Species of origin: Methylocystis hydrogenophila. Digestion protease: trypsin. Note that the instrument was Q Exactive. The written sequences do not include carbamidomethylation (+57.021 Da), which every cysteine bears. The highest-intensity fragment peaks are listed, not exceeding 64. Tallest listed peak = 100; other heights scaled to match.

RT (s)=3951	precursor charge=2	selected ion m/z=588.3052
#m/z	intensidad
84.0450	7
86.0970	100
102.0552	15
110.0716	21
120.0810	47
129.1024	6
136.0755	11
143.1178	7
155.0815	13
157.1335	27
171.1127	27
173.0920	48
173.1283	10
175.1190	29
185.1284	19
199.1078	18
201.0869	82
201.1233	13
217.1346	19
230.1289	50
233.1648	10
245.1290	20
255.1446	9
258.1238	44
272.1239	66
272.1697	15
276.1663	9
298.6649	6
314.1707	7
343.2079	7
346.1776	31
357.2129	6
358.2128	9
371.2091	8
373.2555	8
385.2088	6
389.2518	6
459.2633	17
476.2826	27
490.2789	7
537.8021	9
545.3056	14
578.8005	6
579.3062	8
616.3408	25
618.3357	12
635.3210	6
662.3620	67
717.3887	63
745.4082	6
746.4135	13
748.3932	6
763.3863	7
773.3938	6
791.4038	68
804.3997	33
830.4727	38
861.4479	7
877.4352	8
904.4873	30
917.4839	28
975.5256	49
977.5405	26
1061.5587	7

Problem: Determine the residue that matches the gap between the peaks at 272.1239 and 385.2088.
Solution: Between the peaks lies a gap of 113.0849, matching leucine or isoleucine (L/I), for which the residue mass is 113.0841.

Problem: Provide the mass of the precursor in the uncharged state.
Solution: 1174.596 Da, obtained as 2 × (m/z − 1.00728).

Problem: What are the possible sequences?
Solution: {"AEALEWSITR": "99%"}

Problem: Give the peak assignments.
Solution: 84.0450 -> immonium E-H2O | 86.0970 -> immonium L/I | 102.0552 -> immonium E | 157.1335 -> internal AL-CO | 173.0920 -> a2 | 173.1283 -> internal SI-CO | 175.1190 -> y1 | 185.1284 -> internal AL | 201.0869 -> b2 | 201.1233 -> internal SI | 272.1239 -> b3 | 276.1663 -> y2 | 314.1707 -> internal EAL | 357.2129 -> a4 | 385.2088 -> b4 | 389.2518 -> y3 | 476.2826 -> y4 | 579.3062 -> precursor-H2O^2+ | 662.3620 -> y5 | 773.3938 -> y6-H2O | 791.4038 -> y6 | 904.4873 -> y7 | 975.5256 -> y8

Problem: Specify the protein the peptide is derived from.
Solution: ATP-binding protein (F7D13_04545, A0ABX6EFI2, Methylocystis rosea), residues 249 to 258 (other genes whose proteins hold it: 1).

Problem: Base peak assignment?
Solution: m/z 86.0970, ion immonium L/I, the immonium ion of leucine or isoleucine.

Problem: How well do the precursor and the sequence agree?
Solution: The computed m/z is 588.3064; the error is therefore -2.0 ppm.

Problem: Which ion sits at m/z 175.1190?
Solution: m/z 175.1190 is due to y1, that is, the last residue (R), charge 1+.